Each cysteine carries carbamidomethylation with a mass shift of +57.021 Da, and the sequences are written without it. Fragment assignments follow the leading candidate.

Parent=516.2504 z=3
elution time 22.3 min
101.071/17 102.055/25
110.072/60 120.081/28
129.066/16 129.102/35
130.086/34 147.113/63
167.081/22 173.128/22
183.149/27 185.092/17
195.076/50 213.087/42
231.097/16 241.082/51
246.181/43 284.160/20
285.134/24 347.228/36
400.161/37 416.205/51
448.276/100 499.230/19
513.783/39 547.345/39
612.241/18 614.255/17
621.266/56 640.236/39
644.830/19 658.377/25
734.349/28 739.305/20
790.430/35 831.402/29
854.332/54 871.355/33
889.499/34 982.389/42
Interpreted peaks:
y1 +K	147.113
y2 +V	246.181
y3 +T	347.228
y4 +T	448.276
y5 +V	547.345
y7 +DQ	790.430
y8 +V	889.499
y9++ +H	513.783
y11++ +DF	644.830
y1-H2O	129.102
y1-NH3	130.086
y6-NH3	658.377
b2-H2O	241.082
b5-H2O	640.236
b6-H2O	739.305
b7-H2O	854.332
b8-H2O	982.389
a1	102.055
a2	231.097
int. FH	285.134
int. DFH	400.161
int. DFHV	499.230
imm(Q)	101.071
imm(H)	110.072
imm(F)	120.081
Top candidate: EEDFHVDQVTTVK
How sure: confident, 99%
Also possible: none in contention
Chemical formula: C67H103N17O25; Calculated mass: 1545.7311 Da; Precursor mass error: -1.1 ppm; From protein: Alpha-1-antitrypsin (SERPINA1, P01009); Taxon: Homo sapiens

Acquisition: Sampled organism(s): Homo sapiens. Sample details: material: high density lipoprotein (HDL) particles; clinical group: chronic heart failure, NYHA class IIIb; fraction: SCX salt step 20 mM; method: 2D SCX/RP LC-MS/MS, Q Exactive. Fragmentation = HCD.